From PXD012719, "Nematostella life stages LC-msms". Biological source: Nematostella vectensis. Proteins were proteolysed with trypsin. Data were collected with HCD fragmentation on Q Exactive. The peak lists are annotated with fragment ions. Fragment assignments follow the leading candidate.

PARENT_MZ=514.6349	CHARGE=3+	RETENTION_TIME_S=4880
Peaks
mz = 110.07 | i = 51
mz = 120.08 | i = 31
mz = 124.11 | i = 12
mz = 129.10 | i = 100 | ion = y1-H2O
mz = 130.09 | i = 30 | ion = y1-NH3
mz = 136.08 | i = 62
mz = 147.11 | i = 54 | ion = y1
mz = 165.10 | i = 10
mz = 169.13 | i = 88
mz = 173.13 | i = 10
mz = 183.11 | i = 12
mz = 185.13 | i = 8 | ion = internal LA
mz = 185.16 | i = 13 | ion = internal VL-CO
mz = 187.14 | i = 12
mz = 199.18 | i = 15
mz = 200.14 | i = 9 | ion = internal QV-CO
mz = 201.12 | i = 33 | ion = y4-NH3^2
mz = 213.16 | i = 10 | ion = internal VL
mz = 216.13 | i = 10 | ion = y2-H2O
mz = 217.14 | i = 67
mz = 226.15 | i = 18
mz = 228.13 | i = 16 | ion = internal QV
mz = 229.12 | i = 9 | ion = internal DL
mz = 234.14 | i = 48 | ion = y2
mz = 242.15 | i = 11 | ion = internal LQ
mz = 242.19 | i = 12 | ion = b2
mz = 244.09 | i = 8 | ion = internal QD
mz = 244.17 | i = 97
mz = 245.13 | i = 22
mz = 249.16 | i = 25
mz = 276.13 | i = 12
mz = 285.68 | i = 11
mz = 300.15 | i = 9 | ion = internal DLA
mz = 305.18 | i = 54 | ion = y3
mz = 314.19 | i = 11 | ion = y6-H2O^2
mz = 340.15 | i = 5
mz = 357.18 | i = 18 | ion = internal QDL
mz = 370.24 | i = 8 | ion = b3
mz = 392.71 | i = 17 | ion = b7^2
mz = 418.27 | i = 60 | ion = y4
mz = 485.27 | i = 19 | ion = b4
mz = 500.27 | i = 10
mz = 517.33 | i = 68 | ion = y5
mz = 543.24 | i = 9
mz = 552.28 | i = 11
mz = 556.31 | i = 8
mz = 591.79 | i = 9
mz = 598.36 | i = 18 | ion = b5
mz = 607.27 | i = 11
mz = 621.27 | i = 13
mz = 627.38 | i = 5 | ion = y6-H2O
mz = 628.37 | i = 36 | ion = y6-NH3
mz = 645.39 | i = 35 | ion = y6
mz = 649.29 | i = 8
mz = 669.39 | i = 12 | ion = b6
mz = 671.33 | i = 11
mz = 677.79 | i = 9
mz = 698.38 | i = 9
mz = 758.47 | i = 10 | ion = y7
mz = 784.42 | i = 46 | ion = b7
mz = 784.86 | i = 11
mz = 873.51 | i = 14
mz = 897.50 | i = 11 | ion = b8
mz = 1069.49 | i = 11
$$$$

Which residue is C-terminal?
K, lysine.

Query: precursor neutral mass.
M = (m/z − 1.00728) × 3 = 1540.883 Da.

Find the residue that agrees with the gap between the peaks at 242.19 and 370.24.
The gap amounts to 128.05; the matching residue is glutamine (Q) at residue mass 128.06.

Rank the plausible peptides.
LKQDLADLQVLASK - very high, 99%

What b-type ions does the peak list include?
b2, b3, b4, b5, b6, b7 and b8.

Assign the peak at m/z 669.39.
Ion: b6. m/z: 669.39. Corresponds to the first 6 residues (LKQDLA), charge 1+.